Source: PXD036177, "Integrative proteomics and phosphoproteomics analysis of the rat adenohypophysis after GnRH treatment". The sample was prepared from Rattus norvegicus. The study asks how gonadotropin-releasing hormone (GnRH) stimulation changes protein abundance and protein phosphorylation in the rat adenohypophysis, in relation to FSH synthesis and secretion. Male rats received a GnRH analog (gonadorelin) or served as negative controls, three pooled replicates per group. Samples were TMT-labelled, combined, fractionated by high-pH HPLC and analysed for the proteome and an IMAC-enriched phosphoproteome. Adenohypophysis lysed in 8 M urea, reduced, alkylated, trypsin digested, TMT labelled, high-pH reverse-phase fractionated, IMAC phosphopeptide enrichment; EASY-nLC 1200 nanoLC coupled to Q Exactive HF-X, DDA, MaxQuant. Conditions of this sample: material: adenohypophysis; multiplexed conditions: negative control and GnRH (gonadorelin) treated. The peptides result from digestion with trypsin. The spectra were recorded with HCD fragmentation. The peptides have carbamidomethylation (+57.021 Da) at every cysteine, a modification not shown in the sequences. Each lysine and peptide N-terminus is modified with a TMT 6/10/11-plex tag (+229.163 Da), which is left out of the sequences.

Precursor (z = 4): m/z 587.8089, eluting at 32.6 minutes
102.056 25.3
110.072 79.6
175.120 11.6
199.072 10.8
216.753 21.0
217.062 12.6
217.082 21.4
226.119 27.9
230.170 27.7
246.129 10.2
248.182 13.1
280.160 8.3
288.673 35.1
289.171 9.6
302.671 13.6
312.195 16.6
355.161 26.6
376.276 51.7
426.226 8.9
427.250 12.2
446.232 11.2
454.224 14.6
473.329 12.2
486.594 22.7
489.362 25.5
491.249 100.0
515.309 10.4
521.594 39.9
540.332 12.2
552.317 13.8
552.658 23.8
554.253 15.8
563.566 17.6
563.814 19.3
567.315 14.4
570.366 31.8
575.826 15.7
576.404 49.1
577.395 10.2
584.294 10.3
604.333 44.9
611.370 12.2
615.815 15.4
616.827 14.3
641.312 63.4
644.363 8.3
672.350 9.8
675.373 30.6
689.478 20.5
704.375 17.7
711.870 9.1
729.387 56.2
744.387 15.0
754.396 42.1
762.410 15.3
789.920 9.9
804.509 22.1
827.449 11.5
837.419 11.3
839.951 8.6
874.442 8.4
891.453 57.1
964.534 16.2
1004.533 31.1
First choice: M[Oxidation]NLASEPQEVLHIGSAHNR (confidence 0.99)
PTMs: oxidation on M1
Precursor mass error: +6.8 ppm
Intensity explained: 60%
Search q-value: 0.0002
Organism: Rattus norvegicus
Neutral mass: 2347.206 Da
Residues whose order the peaks leave open: M1-N2, P7-Q8, S15-A16, H17-N18
Fragment matches: 175.120: y1; 426.226: y3; 584.294: y5; 641.312: y6; 754.396: y7; 446.232: y8^2; 1004.533: y9; 552.317: y10^2; 616.827: y11^2; 729.387: y13^2; 486.594: y13^3; 837.419: y15^2; 491.249: b2; 604.333: b3; 675.373: b4; 762.410: b5; 891.453: b6; 874.442: y8-NH3; 672.350: y12-NH3^2; 427.250: b2-CH4SO; 540.332: b3-CH4SO; 611.370: b4-CH4SO; 744.387: b5-H2O; 827.449: b6-CH4SO; 199.072: int. SE-H2O; 217.082: int. SE; 226.119: int. PQ; 355.161: int. EPQ; 567.315: int. PQEVL; 704.375: int. PQEVLH; 102.056: immonium E; 110.072: immonium H; 230.170: tag ion